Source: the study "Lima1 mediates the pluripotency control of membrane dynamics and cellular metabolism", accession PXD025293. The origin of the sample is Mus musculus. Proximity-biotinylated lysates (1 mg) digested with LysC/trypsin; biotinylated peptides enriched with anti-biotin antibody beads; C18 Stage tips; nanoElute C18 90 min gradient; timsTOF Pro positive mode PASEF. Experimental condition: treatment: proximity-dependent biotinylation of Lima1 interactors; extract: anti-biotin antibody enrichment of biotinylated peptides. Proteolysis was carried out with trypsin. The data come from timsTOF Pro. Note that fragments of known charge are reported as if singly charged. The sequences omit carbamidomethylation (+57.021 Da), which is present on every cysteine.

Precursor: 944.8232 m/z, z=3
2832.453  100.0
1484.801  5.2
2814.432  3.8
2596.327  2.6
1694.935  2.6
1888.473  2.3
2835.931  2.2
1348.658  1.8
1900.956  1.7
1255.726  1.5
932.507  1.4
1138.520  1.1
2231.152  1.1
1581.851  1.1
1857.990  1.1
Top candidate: VHLQFLGHPILNDPIYNSTAWGPSR, 0.90
Modified residues: none
Formula: C131H194N36O35
Calculated monoisotopic mass: 2831.4507 Da
Explained intensity: 94%
Cleavages seen: 8 of 24
Source protein: Pseudouridylate synthase RPUSD2 (Rpusd2, Q149F1)
Residues the ladder does not order: V1-H2, L3-H8, P9-L11, N12-D13, N17-A20, W21-R25
Assignments: 2832.453 = prec; 1484.801 = b13; 2596.327 = y23; 1694.935 = b15; 1348.658 = y12; 1900.956 = y17; 1255.726 = b11; 932.507 = b8; 1138.520 = y10; 2231.152 = b20; 1581.851 = b14; 1857.990 = b16